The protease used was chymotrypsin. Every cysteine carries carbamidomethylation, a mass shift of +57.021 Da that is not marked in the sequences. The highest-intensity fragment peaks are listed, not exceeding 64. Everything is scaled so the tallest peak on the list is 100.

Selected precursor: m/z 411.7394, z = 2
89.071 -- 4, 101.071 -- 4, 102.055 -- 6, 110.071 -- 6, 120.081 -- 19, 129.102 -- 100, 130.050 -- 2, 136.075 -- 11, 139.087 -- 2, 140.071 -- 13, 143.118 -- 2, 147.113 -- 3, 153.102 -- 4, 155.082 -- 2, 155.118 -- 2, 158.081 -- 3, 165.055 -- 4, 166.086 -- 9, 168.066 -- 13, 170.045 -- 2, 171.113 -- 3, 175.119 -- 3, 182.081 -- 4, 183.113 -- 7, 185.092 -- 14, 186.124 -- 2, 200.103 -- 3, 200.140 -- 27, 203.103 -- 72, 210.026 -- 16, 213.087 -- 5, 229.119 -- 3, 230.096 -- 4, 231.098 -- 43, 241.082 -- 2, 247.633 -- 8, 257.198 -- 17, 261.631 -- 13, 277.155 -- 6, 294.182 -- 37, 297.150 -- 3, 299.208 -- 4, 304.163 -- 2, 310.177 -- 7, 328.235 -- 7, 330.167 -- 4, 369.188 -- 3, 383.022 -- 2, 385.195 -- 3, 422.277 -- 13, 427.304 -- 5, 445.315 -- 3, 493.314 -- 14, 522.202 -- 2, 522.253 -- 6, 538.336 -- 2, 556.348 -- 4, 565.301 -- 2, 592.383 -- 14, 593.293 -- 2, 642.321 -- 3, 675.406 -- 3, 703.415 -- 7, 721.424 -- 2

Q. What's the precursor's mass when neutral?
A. Neutral mass: 821.464 Da; formula: (m/z − 1.00728) × 2.

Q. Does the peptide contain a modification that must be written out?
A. No, none to report.

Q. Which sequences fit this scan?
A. TEVAKKF - 99%

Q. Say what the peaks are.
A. {"imm E": 102.055, "imm F": 120.081, "y1": 166.086, "a2": 203.103, "b2-H2O": 213.087, "b2": 231.098, "y2-NH3": 277.155, "y2": 294.182, "int VAK": 299.208, "int AKK": 328.235, "b3": 330.167, "y3": 422.277, "int VAKK": 427.304, "y4": 493.314, "y5": 592.383, "y6-H2O": 703.415, "y6": 721.424}

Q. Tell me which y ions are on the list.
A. y1, y2, y3, y4, y5 and y6.